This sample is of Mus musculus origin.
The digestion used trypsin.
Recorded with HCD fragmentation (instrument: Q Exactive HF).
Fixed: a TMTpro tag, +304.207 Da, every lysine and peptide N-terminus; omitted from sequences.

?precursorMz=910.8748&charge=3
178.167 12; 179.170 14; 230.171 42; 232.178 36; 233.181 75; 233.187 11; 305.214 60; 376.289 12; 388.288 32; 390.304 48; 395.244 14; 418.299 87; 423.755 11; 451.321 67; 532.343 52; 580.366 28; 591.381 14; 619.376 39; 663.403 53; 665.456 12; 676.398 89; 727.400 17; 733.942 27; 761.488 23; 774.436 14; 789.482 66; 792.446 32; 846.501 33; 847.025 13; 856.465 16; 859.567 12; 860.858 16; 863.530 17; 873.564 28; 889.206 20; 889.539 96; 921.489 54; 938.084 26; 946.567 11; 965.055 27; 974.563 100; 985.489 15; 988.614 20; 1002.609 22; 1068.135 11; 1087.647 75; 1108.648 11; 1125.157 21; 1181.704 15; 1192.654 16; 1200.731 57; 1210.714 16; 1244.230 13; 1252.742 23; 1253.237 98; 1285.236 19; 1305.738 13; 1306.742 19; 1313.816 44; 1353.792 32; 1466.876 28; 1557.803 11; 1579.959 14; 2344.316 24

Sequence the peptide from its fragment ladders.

Precursor m/z 910.8748, charge 3+, neutral mass 2729.603 Da.

The y ions, taken from the C-terminus, build up from water plus a proton (19.018):
y1 451.321: +432.303 = K(+304.21)
y2 580.366: +129.045 = E
y3 727.400: +147.034 = M(+15.99)
y5 985.489: +258.089 = maybe E + E
Step from the final y ion to the whole peptide (MH+): 1745.12 = a gap, not read here

Reading from the N-terminal end, the b series starts at a proton (1.007):
b1 418.299: +417.292 = L/I with the terminal +304.21
b2 532.343: +114.044 = N
b3 619.376: +87.033 = S
b4 676.398: +57.022 = G
b5 789.482: +113.084 = L/I
b6 846.501: +57.019 = G
b7 974.563: +128.062 = Q
b8 1087.647: +113.084 = L/I
b9 1200.731: +113.084 = L/I
b10 1313.816: +113.085 = L/I

The complement of y 985.489 lies 432.31 from b 1313.816: K(+304.21)

Partial sequence: LNSGLGQLLLK{258.089}M[Oxidation]EK. Leu and Ile weigh the same, so both are written L.

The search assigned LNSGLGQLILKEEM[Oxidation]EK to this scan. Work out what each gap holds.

The gap of 258.089 is EE, calculated 258.085.
Its calculated mass is 2729.582 Da, and the precursor gives 2729.603.

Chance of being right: 0.99
Peak annotations: {"305.214": "intact tag", "390.304": "a1", "418.299": "b1", "451.321": "y1", "532.343": "b2", "580.366": "y2", "591.381": "a3", "619.376": "b3", "663.403": "y3-CH4SO", "676.398": "b4", "727.400": "y3", "761.488": "a5", "789.482": "b5", "792.446": "y4-CH4SO", "846.501": "b6", "873.564": "b11^2", "889.539": "precursor-CH4SO^3", "921.489": "y5-CH4SO", "938.084": "b12^2", "946.567": "a7", "974.563": "b7", "985.489": "y5", "1002.609": "b13^2", "1087.647": "b8", "1200.731": "b9", "1313.816": "b10", "1353.792": "y6-CH4SO", "1466.876": "y7-CH4SO", "1579.959": "y8-CH4SO"}